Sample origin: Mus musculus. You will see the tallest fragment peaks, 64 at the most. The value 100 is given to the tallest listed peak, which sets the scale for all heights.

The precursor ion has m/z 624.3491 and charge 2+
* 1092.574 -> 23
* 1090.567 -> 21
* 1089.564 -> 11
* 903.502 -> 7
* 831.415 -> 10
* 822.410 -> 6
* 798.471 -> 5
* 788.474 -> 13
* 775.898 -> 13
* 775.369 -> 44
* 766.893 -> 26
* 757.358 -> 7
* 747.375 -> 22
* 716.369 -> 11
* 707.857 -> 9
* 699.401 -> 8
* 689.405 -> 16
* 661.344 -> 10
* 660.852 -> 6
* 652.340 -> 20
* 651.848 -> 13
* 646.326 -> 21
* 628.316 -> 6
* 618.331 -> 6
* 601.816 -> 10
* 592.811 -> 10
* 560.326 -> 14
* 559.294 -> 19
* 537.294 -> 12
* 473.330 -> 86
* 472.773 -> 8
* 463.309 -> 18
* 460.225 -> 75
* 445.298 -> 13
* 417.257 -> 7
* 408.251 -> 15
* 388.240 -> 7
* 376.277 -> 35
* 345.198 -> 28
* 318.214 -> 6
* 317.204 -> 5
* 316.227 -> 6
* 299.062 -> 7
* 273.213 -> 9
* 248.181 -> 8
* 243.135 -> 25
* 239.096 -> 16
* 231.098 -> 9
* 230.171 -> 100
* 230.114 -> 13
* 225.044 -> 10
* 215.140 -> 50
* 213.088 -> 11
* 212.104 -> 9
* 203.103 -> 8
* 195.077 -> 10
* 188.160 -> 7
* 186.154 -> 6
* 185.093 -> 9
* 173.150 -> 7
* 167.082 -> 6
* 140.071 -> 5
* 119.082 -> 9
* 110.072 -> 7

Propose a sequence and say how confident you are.
1) (tmt)-DN(deam)VSQ(deam)PK(tmt), probability 0.99

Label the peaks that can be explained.
cleaved tag 230.17, a1 317.20, b1 345.20, y1 376.28, b2 460.23, y2 473.33, b3 559.29, a4 618.33, b4-H2O 628.32, b4 646.33, y4 689.41, a5 747.38, b5-H2O 757.36, b5 775.37, y5 788.47, y6 903.50

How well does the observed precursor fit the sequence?
Using the theoretical m/z of 624.3478, one obtains an error of +2.1 ppm.